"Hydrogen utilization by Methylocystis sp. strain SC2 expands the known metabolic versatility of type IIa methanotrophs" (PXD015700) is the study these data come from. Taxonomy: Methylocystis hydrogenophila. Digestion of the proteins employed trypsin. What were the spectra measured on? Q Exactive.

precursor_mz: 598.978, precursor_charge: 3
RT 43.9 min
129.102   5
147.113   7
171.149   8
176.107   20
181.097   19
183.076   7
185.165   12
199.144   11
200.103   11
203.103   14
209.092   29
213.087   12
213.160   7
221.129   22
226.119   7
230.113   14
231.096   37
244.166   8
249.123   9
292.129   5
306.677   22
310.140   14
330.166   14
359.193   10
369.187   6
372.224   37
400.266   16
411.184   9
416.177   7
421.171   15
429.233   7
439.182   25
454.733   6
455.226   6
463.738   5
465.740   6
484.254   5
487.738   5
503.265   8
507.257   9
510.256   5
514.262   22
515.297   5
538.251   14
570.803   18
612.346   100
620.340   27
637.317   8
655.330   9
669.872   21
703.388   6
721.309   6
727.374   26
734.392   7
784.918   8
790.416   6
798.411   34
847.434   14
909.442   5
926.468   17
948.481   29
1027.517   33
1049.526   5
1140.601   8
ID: EPTEVVITQADPDRPK
How sure: 99%
Mods: none | Chemical formula: C77H127N21O28 | Share of listed intensity explained: 71% | Cleavages seen: 14 of 15 | Measured neutral mass: 1793.912 Da
Marked peaks: y1-H2O (129.10) | y1 (147.11) | int VV-CO (171.15) | int VI-CO (185.17) | int VV (199.14) | int QA (200.10) | int TE-CO (203.10) | b2-H2O (209.09) | int DP (213.09) | int VI (213.16) | int TQ (230.11) | int TE (231.10) | y2 (244.17) | y5++ (306.68) | b3-H2O (310.14) | int TEV (330.17) | int PDR (369.19) | y3 (400.27) | int TQAD (416.18) | int TEVV (429.23) | b4-H2O (439.18) | y8-H2O++ (454.73) | y8-NH3++ (455.23) | y8++ (463.74) | y9++ (514.26) | y4 (515.30) | b5-H2O (538.25) | y10++ (570.80) | y5 (612.35) | y11++ (620.34) | b6-H2O (637.32) | b6 (655.33) | y12++ (669.87) | y6 (727.37) | y13++ (734.39) | y14++ (784.92) | y7 (798.41) | y8-NH3 (909.44) | y8 (926.47) | y9 (1027.52) | y10 (1140.60)